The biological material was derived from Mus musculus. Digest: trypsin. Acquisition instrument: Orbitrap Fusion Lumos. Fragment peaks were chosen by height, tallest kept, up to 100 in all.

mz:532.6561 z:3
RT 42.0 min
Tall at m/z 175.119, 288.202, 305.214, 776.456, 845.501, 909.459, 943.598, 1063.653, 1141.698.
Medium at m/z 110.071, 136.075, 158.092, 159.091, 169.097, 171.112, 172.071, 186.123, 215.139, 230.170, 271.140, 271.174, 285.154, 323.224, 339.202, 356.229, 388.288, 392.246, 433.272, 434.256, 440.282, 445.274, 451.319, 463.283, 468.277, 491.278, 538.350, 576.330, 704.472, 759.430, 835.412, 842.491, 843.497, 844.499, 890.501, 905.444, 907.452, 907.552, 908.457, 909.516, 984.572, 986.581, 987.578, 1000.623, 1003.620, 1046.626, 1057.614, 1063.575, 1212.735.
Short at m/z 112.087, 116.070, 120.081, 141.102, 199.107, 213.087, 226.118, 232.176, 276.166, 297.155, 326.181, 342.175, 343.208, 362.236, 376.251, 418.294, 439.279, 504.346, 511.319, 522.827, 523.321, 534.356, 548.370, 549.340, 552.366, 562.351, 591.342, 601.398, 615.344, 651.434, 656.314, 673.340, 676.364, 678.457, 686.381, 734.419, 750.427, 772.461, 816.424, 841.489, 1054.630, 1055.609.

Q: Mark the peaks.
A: y1 175.119, y3 343.208, y6 943.598, y7²⁺ 522.827, y8 1141.698, y9 1212.735, b2 171.112, b3 285.154, y1-NH3 158.092, y3-NH3 326.181, y8-H2O²⁺ 562.351, Imm-R-NH3 112.087, tag ion 305.214

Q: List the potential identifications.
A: LGNVAPTPAK[+304.2071]PAR
Confidence: 99%

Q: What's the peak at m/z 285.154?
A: m/z 285.154 is due to b3, that is, the first 3 residues (LGN), charge 1+.